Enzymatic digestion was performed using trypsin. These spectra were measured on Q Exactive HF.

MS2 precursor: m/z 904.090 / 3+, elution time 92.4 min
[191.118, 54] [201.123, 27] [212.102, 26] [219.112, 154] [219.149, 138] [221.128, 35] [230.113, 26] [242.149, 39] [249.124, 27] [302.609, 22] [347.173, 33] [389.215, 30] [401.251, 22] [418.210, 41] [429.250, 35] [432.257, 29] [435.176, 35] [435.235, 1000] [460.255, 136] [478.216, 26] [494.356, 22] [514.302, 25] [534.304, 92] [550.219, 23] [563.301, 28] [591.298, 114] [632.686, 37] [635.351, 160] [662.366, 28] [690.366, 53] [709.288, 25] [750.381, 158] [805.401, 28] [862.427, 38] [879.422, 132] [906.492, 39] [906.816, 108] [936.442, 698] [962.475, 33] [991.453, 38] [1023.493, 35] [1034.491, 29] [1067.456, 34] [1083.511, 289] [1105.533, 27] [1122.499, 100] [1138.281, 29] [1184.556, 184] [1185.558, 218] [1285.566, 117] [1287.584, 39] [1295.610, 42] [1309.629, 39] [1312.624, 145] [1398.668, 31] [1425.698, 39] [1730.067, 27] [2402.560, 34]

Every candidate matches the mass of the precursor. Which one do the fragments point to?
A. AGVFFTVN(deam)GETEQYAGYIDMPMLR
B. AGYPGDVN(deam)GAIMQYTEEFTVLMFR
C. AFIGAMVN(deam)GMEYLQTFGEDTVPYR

The answer is C. Ion matches (b and y): 1 for A, 0 for B and 20 for C.

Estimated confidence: confident
Fragment annotation:
- y3, 435.235
- y4, 534.304
- y5, 635.351
- y6, 750.381
- y7, 879.422
- y8, 936.442
- y9, 1083.511
- y10, 1184.556
- y11, 1312.624
- y12, 1425.698
- b2, 219.112
- b4, 389.215
- b5, 460.255
- b6, 591.298
- b7, 690.366
- b8, 805.401
- b9, 862.427
- b11, 1122.499
- b12, 1285.566
- b13, 1398.668
- y3-NH3, 418.210
- y11-NH3, 1295.610
- a2, 191.118
- a6, 563.301
- a7, 662.366
- internal-TV, 201.123
- internal-QT-H2O, 212.102
- internal-TF-CO, 221.128
- internal-QT, 230.113
- internal-LQ, 242.149
- internal-TF, 249.124
- y10 M+1, 1185.558